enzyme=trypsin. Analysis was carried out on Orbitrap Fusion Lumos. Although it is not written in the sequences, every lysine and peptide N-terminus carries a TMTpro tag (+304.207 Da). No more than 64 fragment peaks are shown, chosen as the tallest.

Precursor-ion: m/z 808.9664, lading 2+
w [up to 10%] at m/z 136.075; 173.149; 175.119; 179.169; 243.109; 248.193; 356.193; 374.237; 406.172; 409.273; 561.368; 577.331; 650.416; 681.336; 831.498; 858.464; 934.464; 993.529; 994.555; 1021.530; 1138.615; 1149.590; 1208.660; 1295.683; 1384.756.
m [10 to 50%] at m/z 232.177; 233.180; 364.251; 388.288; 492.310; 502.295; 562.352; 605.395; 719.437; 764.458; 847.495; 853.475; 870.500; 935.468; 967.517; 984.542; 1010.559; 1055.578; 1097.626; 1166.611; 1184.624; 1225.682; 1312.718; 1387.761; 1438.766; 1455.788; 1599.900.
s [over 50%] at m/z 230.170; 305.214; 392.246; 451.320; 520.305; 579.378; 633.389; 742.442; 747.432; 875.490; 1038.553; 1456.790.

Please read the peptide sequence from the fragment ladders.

The neutral mass is 1615.918 Da for the 2+ precursor at m/z 808.9664.

y ions, from the C-terminus, starting at water plus a proton (19.018):
y1 451.320: +432.302 = K(+304.21)
y2 579.378: +128.058 = Q
y3 742.442: +163.064 = Y
y4 870.500: +128.058 = Q
y5 984.542: +114.042 = N
y6 1097.626: +113.084 = L/I
y7 1225.682: +128.056 = Q
From the last y ion up to MH+: 391.24 = S with the terminal +304.21

The b series is read from the N-terminus and starts from a proton (1.007):
b1 392.246: +391.239 = S with the terminal +304.21
b2 520.305: +128.059 = Q
b3 633.389: +113.084 = L/I
b4 747.432: +114.043 = N
b5 875.490: +128.058 = Q
b6 1038.553: +163.063 = Y
b7 1166.611: +128.058 = Q
Gap from the last b ion to MH+ - H2O: 432.30 = K(+304.21)

The peptide SQLNQYQK is the match, with a theoretical mass of 1615.918 Da. The ladders do not distinguish L from I.

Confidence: 99%
Fragment matches: 451.320 -> y(1); 579.378 -> y(2); 742.442 -> y(3); 870.500 -> y(4); 984.542 -> y(5); 1097.626 -> y(6); 1225.682 -> y(7); 392.246 -> b(1); 520.305 -> b(2); 633.389 -> b(3); 747.432 -> b(4); 875.490 -> b(5); 1038.553 -> b(6); 1166.611 -> b(7); 561.368 -> y(2)-H2O; 562.352 -> y(2)-NH3; 853.475 -> y(4)-NH3; 967.517 -> y(5)-NH3; 1208.660 -> y(7)-NH3; 502.295 -> b(2)-H2O; 858.464 -> b(5)-NH3; 1021.530 -> b(6)-NH3; 1149.590 -> b(7)-NH3; 364.251 -> a(1); 492.310 -> a(2); 605.395 -> a(3); 719.437 -> a(4); 847.495 -> a(5); 1010.559 -> a(6); 1138.615 -> a(7); 243.109 -> internal-NQ; 356.193 -> internal-QLN; 406.172 -> internal-NQY; 136.075 -> immonium Y; 305.214 -> cleaved tag